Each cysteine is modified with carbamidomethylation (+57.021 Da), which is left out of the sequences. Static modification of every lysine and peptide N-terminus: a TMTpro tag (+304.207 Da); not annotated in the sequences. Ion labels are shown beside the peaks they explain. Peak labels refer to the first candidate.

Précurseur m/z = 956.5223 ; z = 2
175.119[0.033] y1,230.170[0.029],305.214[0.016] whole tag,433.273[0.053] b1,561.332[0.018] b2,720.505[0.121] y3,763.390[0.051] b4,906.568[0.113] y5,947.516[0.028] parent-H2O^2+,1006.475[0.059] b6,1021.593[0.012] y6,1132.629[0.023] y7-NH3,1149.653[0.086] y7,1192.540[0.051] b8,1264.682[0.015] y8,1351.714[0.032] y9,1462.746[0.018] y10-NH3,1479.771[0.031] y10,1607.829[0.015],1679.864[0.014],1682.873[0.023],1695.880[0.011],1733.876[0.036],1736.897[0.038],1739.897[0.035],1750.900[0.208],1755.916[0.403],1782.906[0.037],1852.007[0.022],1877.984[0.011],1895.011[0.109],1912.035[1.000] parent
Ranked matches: {"QQSDQDADKLR": "almost certain"}
Formula: C67[13C]14H136N20[15N]4O28 | Matched intensity: 64% | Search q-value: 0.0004 | From protein: Plectin isoform X1 (LOC103048428, A0A9F3QTW4) | Organism: Python bivittatus | Precursor neutral mass: 1911.030 Da

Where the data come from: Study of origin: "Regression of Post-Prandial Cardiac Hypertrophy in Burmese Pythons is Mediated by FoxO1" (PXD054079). organism=Python bivittatus. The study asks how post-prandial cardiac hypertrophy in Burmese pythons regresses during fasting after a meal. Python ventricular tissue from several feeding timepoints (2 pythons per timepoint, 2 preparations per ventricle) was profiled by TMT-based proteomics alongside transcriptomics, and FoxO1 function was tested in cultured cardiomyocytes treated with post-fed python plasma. Experimental condition: material: heart ventricle tissue; mixed: pooled feeding timepoints (TMT multiplex). The peptides come from proteins digested with trypsin. What were the spectra measured on? Q Exactive HF-X. The software merged each recognised isotope cluster into one peak at charge 1.